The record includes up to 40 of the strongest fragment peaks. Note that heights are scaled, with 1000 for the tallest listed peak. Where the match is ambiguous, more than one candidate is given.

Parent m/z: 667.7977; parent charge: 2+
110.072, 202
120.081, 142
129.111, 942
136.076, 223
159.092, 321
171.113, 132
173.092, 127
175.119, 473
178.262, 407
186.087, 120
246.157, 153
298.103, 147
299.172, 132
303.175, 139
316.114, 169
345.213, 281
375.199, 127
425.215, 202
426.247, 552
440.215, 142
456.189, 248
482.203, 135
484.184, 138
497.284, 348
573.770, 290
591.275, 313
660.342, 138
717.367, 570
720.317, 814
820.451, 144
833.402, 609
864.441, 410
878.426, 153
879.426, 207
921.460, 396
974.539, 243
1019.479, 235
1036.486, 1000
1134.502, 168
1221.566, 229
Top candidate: EADWLETDEAR
Estimated confidence: 99%
Modifications: none
Formula: C56H83N15O23
Calculated mass: 1333.5786 Da
Precursor mass error: +1.7 ppm
Intensity explained: 32%
Bonds covered: 8 of 10
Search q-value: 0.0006
Taxon: Rhizobium etli
Order taken from the database: E1-A2, T7-D8
Fragment ions:
y6+ 720.317
y7+ 833.402
y1+ 175.119
immonium W 159.092
y5+ 591.275
y8+ 1019.479
b3+ 316.114
y9+ 1134.502
y2+ 246.157
b3-H2O+ 298.103
b4-H2O+ 484.184
y3+ 375.199
a2+ 173.092

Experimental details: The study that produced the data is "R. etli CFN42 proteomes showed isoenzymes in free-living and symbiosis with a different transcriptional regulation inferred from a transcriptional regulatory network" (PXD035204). The sample material stems from Rhizobium etli CFN 42. For digestion, trypsin was used. Acquired on LTQ with HCD.